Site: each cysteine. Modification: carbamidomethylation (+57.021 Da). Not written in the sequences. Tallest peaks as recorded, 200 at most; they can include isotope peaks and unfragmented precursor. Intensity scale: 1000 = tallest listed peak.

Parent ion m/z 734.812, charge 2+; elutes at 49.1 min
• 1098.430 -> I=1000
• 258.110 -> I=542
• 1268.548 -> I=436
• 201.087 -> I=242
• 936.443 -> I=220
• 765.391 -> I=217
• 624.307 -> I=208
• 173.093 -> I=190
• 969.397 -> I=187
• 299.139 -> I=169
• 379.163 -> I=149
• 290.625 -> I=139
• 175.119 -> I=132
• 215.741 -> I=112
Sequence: AEGIEDDDSNFTR
ID confidence: very strong, 99%
Share of listed intensity explained: 74% | Source protein: prephenate dehydratase (THAPSDRAFT_260885, B8BQH6) | Position in protein: 182-194 | Residues whose order the peaks leave open: A1-E2, S9-T12
Marked peaks: 1098.430 = y9, 258.110 = b3, 1268.548 = y11, 201.087 = b2, 624.307 = y5, 173.093 = a2, 969.397 = y8, 175.119 = y1

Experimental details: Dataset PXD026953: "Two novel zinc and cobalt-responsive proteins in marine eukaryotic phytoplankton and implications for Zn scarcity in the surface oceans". Sample details: organism: Thalassiosira pseudonana; strain: CCMP1335; material: whole cells; treatment: cobalt added (no zinc); time: log phase; medium: EDTA-buffered trace metal seawater medium. Digestion: trypsin. Run on Q Exactive.